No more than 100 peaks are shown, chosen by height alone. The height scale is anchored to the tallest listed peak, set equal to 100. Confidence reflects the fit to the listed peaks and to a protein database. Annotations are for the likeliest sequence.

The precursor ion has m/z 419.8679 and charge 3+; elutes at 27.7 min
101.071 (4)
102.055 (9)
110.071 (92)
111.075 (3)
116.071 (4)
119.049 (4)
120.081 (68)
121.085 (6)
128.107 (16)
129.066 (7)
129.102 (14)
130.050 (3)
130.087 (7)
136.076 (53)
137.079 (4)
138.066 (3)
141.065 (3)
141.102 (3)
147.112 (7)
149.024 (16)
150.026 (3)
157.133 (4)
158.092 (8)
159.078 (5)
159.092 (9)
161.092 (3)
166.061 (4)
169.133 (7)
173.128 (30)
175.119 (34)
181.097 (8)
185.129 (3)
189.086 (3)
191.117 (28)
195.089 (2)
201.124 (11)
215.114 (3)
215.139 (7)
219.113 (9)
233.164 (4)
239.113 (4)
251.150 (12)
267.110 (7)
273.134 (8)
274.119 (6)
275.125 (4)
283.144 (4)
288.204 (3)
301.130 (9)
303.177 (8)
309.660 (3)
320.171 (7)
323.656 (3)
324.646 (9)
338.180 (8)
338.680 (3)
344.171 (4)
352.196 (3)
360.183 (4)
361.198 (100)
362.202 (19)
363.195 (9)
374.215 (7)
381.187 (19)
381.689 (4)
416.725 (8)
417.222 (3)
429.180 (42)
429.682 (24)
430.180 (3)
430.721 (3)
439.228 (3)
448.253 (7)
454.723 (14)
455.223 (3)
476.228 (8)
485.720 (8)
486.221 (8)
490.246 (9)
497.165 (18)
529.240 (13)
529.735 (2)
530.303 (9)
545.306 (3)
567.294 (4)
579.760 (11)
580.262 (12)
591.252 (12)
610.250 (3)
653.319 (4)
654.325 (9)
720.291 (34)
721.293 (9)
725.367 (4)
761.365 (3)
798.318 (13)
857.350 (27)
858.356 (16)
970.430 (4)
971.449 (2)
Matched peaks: 175.119 -> y1, 361.198 -> y2, 476.228 -> y3, 591.252 -> y4, 720.291 -> y5, 857.350 -> y6, 429.180 -> y6++, 970.430 -> y7, 485.720 -> y7++, 529.240 -> y8++, 579.760 -> y9++, 201.124 -> b2, 158.092 -> y1-NH3, 344.171 -> y2-NH3, 173.128 -> a2, 161.092 -> int TS-CO, 189.086 -> int TS, 239.113 -> int HE-CO, 251.150 -> int LH, 267.110 -> int HE, 320.171 -> int SLH-H2O, 338.180 -> int SLH, 439.228 -> int TSLH, 497.165 -> int HEDD, 102.055 -> imm(E), 110.071 -> imm(H), 159.092 -> imm(W), 111.075 -> imm(H) M+1, 362.202 -> y2 M+1, 429.682 -> y6++ M+1, 430.180 -> y6++ M+2, 486.221 -> y7++ M+1, 580.262 -> y9++ M+1, 721.293 -> y5 M+1, 858.356 -> y6 M+1
Likeliest peptide: VTSLHEDDWR
Match probability: 99%
Mods: none; Chemical formula: C54H80N16O19; Calculated monoisotopic mass: 1256.5786 Da; Backbone bonds with an ion: 9 of 9; Order not shown by the fragments: none

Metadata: Organism: Homo sapiens. The sample: method: Q Exactive, LC-MS/MS. Fragmentation was done with HCD.